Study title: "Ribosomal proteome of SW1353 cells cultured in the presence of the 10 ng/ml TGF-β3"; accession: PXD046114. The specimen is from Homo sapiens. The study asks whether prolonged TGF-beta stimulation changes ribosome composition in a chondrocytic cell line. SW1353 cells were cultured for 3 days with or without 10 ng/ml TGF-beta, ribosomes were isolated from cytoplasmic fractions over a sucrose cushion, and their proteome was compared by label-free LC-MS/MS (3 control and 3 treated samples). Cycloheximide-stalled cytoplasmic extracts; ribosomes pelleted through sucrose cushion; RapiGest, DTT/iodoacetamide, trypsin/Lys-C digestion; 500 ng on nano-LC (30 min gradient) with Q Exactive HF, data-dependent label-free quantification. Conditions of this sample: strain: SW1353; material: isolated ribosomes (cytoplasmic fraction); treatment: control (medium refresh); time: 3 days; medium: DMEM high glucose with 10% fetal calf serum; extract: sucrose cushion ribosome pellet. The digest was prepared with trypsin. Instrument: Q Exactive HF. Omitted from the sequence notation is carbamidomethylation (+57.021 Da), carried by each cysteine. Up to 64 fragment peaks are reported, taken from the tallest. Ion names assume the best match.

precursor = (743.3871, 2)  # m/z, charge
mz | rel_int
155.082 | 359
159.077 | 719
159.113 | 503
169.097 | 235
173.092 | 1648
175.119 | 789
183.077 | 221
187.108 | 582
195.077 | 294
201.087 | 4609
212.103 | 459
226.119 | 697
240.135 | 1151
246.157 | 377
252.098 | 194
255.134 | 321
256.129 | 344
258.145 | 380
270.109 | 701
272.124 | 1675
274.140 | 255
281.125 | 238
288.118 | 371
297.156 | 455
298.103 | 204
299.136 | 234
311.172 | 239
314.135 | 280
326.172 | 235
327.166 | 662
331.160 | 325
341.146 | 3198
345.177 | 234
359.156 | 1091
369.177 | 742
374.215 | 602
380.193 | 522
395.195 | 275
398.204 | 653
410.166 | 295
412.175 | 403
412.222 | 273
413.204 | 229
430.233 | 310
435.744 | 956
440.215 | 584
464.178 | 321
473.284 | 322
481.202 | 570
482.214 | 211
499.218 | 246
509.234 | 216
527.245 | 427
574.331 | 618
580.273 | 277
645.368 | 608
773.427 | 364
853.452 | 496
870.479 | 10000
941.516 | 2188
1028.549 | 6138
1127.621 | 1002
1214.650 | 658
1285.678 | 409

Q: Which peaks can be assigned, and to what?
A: 175.119 y1 | 246.157 y2 | 374.215 y3 | 473.284 y4 | 574.331 y5 | 645.368 y6 | 773.427 y7 | 870.479 y8 | 435.744 y8++ | 941.516 y9 | 1028.549 y10 | 1127.621 y11 | 1214.650 y12 | 1285.678 y13 | 201.087 b2 | 272.124 b3 | 359.156 b4 | 853.452 y8-NH3 | 183.077 b2-H2O | 341.146 b4-H2O | 440.215 b5-H2O | 527.245 b6-H2O | 173.092 a2 | 331.160 a4 | 159.077 int AS | 159.113 int SV-CO | 169.097 int AP | 187.108 int SV | 226.119 int PQ | 240.135 int ASV-H2O | 256.129 int SAP | 258.145 int ASV | 270.109 int EAS-H2O | 274.140 int SVS | 288.118 int EAS | 297.156 int APQ | 345.177 int ASVS | 398.204 int PQAT

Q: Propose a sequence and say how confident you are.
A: AEASVSAPQATVQAR
Reliability: 99%

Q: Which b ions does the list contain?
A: b2, b3 and b4.

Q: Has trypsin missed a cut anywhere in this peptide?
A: None were missed.

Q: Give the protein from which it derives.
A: Paraneoplastic antigen-like protein 5 (PNMA5, Q96PV4), residues 358 to 372.